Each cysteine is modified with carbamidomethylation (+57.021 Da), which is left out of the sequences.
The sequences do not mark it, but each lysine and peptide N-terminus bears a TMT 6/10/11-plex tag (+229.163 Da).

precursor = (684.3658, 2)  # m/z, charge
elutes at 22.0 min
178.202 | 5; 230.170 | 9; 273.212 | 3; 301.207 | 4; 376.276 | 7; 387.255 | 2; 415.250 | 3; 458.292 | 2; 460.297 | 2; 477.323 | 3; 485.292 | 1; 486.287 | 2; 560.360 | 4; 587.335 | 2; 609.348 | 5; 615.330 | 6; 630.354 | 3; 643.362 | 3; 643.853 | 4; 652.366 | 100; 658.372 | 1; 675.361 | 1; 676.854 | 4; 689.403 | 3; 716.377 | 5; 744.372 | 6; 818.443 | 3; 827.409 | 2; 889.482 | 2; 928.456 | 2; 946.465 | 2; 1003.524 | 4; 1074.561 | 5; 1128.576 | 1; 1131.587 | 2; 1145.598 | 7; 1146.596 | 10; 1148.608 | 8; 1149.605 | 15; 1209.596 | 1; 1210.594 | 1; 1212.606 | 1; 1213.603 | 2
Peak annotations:
652.366: p-CH4SO++
230.170: intact tag
376.276: y1
744.372: b5
615.330: b4
716.377: a5
1003.524: y7-CH4SO
560.360: y3-CH4SO
301.207: b1
689.403: y4-CH4SO
273.212: a1
415.250: b2
477.323: y2
818.443: y5-CH4SO
827.409: b6-CH4SO
587.335: a4
486.287: b3
889.482: y6-CH4SO
387.255: a2
460.297: y2-NH3
458.292: a3
928.456: b7-CH4SO
675.361: p-H2O++
Matches:
1. ANAEEM(+15.99)TK: 0.99
Modifications: oxidation on M6
Calculated mass: 1366.7168 Da
Explained intensity: 68%
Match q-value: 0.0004
Protein match: Histone deacetylase 1 (Hdac1, O09106)
Residues whose order the peaks leave open: none

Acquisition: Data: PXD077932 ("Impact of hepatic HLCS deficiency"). Sample: Mus musculus. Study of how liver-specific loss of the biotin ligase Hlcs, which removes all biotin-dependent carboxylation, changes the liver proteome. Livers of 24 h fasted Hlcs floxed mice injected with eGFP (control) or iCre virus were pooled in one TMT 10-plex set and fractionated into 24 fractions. The sample: run type: fraction series; material: liver; genotype: Hlcs floxed; time: 24 h fasted; tmt mix: eGFP-injected control and iCre-injected Hlcs liver knockout; fraction: 23. Cleaved with trypsin. Instrument and fragmentation method: Orbitrap Fusion Lumos, HCD.